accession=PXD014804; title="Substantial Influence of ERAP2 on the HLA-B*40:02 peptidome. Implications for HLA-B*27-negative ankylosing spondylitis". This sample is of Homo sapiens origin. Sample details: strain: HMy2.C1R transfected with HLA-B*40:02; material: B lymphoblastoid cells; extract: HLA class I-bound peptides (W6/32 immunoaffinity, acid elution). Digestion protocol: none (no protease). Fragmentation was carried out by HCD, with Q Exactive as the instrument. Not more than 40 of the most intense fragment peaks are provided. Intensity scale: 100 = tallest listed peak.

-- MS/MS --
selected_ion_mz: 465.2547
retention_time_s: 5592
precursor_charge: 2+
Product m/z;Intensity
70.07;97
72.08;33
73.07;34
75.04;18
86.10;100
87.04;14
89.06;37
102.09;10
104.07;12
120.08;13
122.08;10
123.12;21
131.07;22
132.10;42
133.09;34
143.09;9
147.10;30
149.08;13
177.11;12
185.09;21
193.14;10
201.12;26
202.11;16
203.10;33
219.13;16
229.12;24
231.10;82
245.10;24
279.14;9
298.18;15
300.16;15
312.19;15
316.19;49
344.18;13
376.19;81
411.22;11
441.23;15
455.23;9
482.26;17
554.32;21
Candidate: TEIPLPM[+15.9949]L - near certain
PTMs: oxidation on M7; Precursor error: +1.0 ppm; Matched intensity: 54%; Cleavages seen: 6 of 7; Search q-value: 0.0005; Protein match: Septin-1 (SEPTIN1, Q8WYJ6); Order not shown by the fragments: T1-E2
Identified fragments:
  132.10 y1
  279.14 y2
  376.19 y3
  231.10 b2
  344.18 b3
  441.23 b4
  554.32 b5
  312.19 y3-CH4SO
  203.10 a2
  316.19 a3
  245.10 int(PM[+15.9949])
  455.23 int(PLPM[+15.9949])
  70.07 imm(P)
  86.10 imm(L/I)